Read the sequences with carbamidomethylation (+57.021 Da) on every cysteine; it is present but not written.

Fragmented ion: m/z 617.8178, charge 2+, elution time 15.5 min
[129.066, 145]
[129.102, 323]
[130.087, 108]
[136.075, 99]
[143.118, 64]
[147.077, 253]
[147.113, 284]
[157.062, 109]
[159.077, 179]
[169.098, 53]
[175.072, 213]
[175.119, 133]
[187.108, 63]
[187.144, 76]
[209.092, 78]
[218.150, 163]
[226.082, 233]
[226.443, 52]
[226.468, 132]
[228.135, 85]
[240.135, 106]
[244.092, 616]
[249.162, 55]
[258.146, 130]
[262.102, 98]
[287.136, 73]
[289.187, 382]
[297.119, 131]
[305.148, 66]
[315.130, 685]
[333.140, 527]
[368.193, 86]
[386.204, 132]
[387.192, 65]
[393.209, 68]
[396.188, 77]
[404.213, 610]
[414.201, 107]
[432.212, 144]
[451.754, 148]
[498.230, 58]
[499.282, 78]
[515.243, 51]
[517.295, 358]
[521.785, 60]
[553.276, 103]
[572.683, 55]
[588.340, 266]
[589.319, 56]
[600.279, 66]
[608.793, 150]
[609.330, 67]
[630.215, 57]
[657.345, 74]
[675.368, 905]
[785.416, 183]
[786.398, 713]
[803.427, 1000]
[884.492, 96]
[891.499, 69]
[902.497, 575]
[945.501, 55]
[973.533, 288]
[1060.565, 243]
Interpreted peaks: 147.113 y1 +K | 218.150 y2 +A | 289.187 y3 +A | 404.213 y4 +N(+0.98) | 517.295 y5 +L | 588.340 y6 +A | 675.368 y7 +S | 803.427 y8 +Q | 902.497 y9 +V | 451.754 y9++ | 973.533 y10 +A | 1060.565 y11 +S | 175.072 b2 +SS | 262.102 b3 +S | 333.140 b4 +A | 432.212 b5 +V | 129.102 y1-H2O | 130.087 y1-NH3 | 386.204 y4-H2O | 387.192 y4-NH3 | 785.416 y8-H2O | 786.398 y8-NH3 | 393.209 y8-H2O++ | 884.492 y9-H2O | 521.785 y11-H2O++ | 157.062 b2-H2O | 244.092 b3-H2O | 315.130 b4-H2O | 414.201 b5-H2O | 147.077 a2 | 305.148 a4 | 159.077 internal SA | 228.135 internal VQ | 240.135 internal SAV-H2O | 258.146 internal SAV | 287.136 internal QSA
Peptide: SSSAVQSALN(+0.98)AAK
Match probability: 99%
Not ruled out: none
Mods: deamidation on N10
Chemical formula: C50H87N15O21
Precursor mass error: +0.8 ppm
Share of listed intensity explained: 81%

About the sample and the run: The study examines the function of DivIVA-domain proteins of Mycobacterium smegmatis, here the interaction partners of Msm5083 in lipid biogenesis. Anti-FLAG immunoprecipitates from a strain expressing 3XFLAG-tagged Msm5083 and from a control strain carrying the empty 3XFLAG vector, both grown 12 h, were compared in four biological replicates each. The sample: organism: Mycobacterium smegmatis; material: cell lysate immunoprecipitate; treatment: anti-FLAG pull-down; time: 12 h growth. Proteins were cut into peptides with trypsin. Note that the data were acquired on orbitrap with HCD fragmentation.